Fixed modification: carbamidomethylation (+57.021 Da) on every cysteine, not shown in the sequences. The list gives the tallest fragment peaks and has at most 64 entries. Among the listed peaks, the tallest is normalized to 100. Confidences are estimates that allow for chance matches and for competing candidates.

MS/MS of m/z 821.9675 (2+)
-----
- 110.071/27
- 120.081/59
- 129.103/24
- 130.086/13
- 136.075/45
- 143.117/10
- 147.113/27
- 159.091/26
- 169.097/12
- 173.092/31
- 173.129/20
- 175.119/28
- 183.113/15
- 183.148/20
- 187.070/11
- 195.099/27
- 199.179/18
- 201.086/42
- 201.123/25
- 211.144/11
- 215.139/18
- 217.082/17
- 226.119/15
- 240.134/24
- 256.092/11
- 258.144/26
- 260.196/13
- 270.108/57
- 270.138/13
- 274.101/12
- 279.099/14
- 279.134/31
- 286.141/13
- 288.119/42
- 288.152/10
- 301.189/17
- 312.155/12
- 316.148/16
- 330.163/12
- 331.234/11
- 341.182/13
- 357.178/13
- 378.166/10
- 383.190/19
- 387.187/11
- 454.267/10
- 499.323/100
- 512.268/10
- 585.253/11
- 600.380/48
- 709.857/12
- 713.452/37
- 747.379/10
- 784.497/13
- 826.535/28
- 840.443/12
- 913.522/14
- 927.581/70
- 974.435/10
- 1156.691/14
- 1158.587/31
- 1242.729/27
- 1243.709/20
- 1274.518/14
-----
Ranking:
* AESLSDITLITPAALK (confident)
Modified residues: none | Calculated mass: 1641.9189 Da | Error: +0.9 ppm | Bond coverage: 11 of 15 | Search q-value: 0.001 | Measured neutral mass: 1641.920 Da | Order taken from the database: A1-E2, S5-I7, P12-A13
Annotation: 499.323 -> y(5) | 927.581 -> y(9) | 270.108 -> b(3)-H2O | 600.380 -> y(6) | 288.119 -> b(3) | 201.086 -> b(2) | 713.452 -> y(7) | 173.092 -> a(2) | 826.535 -> y(8) | 147.113 -> y(1) | 1242.729 -> y(12) | 201.123 -> internal-SL | 240.134 -> internal-PAA | 129.103 -> y(1)-H2O | 173.129 -> internal-SL-CO | 383.190 -> b(4)-H2O | 215.139 -> internal-IT | 217.082 -> internal-ES | 316.148 -> internal-LSD | 183.113 -> internal-SL-H2O | 130.086 -> y(1)-NH3 | 341.182 -> internal-TPAA | 260.196 -> y(2) | 312.155 -> internal-ESL-H2O | 330.163 -> internal-ESL | 169.097 -> internal-PA | 331.234 -> y(3) | 585.253 -> b(6)-H2O

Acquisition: Protease: trypsin. Instrument and fragmentation method: Q Exactive, HCD.